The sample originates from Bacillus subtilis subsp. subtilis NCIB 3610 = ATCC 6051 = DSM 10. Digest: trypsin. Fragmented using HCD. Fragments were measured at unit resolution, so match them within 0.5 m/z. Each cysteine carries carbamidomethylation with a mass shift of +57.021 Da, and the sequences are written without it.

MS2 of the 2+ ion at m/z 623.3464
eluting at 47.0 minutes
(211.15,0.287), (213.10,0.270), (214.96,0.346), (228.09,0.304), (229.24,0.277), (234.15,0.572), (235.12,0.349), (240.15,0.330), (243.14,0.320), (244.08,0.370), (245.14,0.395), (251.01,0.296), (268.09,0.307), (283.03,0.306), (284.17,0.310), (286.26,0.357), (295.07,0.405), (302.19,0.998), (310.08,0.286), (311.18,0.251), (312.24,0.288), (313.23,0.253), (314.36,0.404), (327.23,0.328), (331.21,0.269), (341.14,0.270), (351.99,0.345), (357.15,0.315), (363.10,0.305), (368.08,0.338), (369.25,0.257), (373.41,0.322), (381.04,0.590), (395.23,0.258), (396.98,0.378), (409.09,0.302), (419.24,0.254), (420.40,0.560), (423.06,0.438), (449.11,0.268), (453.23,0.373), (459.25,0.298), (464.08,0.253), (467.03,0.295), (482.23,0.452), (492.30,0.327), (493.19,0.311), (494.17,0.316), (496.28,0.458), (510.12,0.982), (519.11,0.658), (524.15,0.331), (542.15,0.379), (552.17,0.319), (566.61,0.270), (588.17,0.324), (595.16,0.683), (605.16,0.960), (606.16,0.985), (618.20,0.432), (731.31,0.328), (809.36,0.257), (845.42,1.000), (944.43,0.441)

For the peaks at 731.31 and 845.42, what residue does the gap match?
The gap is 114.11, which matches asparagine (N), residue mass 114.04.

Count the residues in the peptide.
Number of residues: 11.

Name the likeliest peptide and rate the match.
SDVVNIVVWSK
Match probability: 99%

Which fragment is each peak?
234.15 y2; 302.19 b3; 310.08 y5 2+; 519.11 y4; 618.20 y5; 731.31 y6; 809.36 b8-NH3; 845.42 y7; 944.43 y8